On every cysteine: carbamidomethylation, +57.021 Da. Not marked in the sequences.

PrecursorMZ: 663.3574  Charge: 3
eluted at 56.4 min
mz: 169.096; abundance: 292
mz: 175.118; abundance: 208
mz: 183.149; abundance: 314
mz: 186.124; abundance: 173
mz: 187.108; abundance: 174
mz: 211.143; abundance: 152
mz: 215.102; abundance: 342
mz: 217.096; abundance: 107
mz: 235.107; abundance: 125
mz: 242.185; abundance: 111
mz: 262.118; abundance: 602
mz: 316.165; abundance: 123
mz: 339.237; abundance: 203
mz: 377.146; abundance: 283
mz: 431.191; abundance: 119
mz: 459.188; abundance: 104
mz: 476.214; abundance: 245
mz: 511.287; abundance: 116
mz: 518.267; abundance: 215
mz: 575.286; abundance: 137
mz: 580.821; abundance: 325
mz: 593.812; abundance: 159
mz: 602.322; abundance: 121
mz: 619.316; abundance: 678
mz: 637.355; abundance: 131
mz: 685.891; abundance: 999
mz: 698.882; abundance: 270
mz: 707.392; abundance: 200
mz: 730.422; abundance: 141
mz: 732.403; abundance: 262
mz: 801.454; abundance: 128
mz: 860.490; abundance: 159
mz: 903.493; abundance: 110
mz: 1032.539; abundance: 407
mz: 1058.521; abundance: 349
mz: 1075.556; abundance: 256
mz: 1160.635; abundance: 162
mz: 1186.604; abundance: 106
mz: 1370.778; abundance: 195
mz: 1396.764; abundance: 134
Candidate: no reliable match
Neutral mass: 1987.050 Da

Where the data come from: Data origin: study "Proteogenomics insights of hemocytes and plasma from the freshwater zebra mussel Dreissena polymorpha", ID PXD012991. The sample under study is from Dreissena polymorpha. Protease: trypsin. These spectra were measured on Q Exactive.